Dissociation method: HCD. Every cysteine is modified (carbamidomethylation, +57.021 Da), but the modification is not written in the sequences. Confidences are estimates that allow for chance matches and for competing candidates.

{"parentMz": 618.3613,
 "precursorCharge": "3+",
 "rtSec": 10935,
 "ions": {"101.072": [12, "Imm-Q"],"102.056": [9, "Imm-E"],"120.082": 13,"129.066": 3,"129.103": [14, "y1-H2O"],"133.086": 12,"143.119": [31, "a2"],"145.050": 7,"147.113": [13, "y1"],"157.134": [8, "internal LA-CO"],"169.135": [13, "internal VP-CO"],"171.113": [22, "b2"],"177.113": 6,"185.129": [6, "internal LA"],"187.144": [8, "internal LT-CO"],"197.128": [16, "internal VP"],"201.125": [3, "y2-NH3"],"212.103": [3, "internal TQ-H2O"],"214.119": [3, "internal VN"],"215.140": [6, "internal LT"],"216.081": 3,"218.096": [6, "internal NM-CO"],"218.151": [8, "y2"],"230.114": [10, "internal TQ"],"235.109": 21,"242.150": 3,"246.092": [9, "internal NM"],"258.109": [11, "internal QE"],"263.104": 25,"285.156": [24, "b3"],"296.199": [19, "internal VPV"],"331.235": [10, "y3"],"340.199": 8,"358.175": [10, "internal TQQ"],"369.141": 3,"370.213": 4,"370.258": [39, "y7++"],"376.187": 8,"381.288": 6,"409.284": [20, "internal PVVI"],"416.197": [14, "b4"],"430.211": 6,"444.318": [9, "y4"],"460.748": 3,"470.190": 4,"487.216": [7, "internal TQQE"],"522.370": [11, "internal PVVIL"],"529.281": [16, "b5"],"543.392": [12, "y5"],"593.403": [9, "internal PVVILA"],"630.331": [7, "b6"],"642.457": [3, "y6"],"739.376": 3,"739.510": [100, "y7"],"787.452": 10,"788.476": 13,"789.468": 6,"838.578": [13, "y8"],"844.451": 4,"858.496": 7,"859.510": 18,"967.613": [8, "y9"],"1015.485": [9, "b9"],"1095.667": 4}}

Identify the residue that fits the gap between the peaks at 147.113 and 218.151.
It works out to 71.038, which fits alanine (A) (residue mass 71.037).

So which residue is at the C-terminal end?
K, lysine.

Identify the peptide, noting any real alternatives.
  AVNMLTQQEVPVVILAK (99%)

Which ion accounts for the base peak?
m/z 739.510 corresponds to y7, i.e. the last 7 residues (PVVILAK), charge 1+.

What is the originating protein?
Leucine--tRNA ligase, mitochondrial (LARS2, Q15031), residues 347 to 363.

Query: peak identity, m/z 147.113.
mz=147.113; ion=y1; description=the last residue (K), charge 1+